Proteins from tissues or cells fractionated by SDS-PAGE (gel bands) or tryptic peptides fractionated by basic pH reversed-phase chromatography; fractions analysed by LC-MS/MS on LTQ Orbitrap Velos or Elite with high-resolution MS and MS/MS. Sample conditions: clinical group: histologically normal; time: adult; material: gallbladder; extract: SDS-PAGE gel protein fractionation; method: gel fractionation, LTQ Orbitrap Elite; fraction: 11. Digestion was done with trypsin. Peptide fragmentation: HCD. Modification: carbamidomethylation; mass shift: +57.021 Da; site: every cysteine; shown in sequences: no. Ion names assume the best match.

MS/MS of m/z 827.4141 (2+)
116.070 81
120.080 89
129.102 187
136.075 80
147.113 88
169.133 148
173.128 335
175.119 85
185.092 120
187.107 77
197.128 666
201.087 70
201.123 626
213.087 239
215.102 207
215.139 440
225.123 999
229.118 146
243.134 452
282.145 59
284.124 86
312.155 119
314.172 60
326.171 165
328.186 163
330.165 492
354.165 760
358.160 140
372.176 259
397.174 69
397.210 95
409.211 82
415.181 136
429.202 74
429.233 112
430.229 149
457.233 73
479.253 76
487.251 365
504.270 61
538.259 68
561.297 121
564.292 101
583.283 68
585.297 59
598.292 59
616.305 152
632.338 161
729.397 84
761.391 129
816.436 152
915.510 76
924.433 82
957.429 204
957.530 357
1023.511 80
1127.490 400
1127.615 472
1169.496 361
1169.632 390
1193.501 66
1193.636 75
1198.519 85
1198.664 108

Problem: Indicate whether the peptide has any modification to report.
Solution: Yes. Present: acetylation on the N-terminus.

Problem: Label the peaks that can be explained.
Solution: 147.113 is y1, 504.270 is y4, 561.297 is y5, 632.338 is y6, 479.253 is y9++, 585.297 is y11++, 243.134 is b2, 372.176 is b3, 129.102 is y1-H2O, 487.251 is y4-NH3, 225.123 is b2-H2O, 354.165 is b3-H2O, 564.292 is b5-H2O, 116.070 is a1, 215.139 is a2, 312.155 is DPV internal, 326.171 is IPD internal, 397.210 is PVEA internal, 409.211 is PDPV internal, 538.259 is PDPVE internal

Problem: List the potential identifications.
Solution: [Acetyl]-TVEIPDPVEAGEEVK
Estimated confidence: almost certain

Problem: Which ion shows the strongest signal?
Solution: m/z 225.123: b2-H2O, the first 2 residues (TV), charge 1+ after loss of water.

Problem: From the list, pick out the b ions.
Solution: b2 and b3.

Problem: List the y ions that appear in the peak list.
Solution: y1, y4, y5, y6, y9 and y11.